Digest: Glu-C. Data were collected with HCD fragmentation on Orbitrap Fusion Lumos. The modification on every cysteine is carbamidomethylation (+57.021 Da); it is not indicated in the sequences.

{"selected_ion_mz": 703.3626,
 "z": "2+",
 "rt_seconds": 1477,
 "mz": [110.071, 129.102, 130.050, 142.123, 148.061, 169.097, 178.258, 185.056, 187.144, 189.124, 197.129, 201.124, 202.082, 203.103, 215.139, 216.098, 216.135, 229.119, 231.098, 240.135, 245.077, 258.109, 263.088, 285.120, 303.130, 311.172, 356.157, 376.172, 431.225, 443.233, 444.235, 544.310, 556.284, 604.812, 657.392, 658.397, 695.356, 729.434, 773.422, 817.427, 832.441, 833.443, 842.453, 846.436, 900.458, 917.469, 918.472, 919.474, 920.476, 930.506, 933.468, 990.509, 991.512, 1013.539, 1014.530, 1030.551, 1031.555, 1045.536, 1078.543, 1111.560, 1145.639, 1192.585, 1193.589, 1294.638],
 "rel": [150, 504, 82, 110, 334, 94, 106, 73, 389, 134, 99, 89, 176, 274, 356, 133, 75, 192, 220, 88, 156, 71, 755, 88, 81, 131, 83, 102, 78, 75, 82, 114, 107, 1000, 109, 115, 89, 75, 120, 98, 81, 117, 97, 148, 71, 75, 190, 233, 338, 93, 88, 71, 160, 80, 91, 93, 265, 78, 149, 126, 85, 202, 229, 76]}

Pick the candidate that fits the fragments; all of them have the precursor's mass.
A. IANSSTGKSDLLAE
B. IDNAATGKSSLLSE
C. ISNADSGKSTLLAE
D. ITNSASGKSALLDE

D - ITNSASGKSALLDE. How many b and y ions does each candidate match? 3 for A, 2 for B, 2 for C and 10 for D.

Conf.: 0.99
Assignments: 130.050 = y1-H2O; 148.061 = y1; 187.144 = a2; 197.129 = b2-H2O; 215.139 = b2; 216.098 = internal-ASG; 245.077 = y2-H2O; 263.088 = y2; 285.120 = internal-TNS-H2O; 303.130 = internal-TNS; 311.172 = b3-H2O; 376.172 = y3; 832.441 = y8; 846.436 = b9; 917.469 = b10; 919.474 = y9; 990.509 = y10; 1030.551 = b11